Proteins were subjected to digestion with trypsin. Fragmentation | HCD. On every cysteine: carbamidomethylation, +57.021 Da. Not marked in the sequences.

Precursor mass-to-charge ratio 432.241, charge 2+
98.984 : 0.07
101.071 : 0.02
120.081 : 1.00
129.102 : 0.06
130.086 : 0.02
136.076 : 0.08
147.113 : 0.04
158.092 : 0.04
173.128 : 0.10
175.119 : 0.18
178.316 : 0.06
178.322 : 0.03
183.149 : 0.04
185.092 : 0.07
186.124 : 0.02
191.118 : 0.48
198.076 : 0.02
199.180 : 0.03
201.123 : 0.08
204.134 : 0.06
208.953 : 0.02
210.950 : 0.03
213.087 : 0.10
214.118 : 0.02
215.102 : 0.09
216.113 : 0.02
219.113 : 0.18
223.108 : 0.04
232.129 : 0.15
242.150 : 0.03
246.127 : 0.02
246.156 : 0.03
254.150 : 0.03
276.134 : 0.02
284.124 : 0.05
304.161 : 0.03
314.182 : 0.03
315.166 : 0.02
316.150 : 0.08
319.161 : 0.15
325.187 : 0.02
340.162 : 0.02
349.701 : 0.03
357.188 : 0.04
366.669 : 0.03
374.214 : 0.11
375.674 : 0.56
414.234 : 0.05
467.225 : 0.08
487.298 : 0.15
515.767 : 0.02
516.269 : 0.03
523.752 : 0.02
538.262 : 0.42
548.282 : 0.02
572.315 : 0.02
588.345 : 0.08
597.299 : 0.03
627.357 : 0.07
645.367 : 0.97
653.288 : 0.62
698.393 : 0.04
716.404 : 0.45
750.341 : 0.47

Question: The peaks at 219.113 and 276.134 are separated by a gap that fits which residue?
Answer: The interval measures 57.021 and matches glycine (G), residue mass 57.021.

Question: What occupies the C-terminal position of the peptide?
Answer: R, that is, arginine.

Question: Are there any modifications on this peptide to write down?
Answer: No, none.

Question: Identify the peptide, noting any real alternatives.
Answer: FAGTIQAR - 99%

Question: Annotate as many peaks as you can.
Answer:
m/z 120.081: immonium F
m/z 645.367: y6
m/z 191.118: a2
m/z 716.404: y7
m/z 219.113: b2
m/z 175.119: y1
m/z 487.298: y4
m/z 374.214: y3
m/z 588.345: y5
m/z 627.357: y6-H2O
m/z 414.234: int. TIQA
m/z 698.393: y7-H2O
m/z 357.188: y3-NH3
m/z 158.092: y1-NH3
m/z 242.150: int. IQ
m/z 246.156: y2
m/z 314.182: y6-H2O++
m/z 349.701: y7-H2O++
m/z 101.071: immonium Q
m/z 276.134: b3

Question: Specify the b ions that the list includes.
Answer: b2 and b3.

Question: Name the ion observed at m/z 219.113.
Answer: The m/z 219.113 peak is b2, meaning the first 2 residues (FA), charge 1+.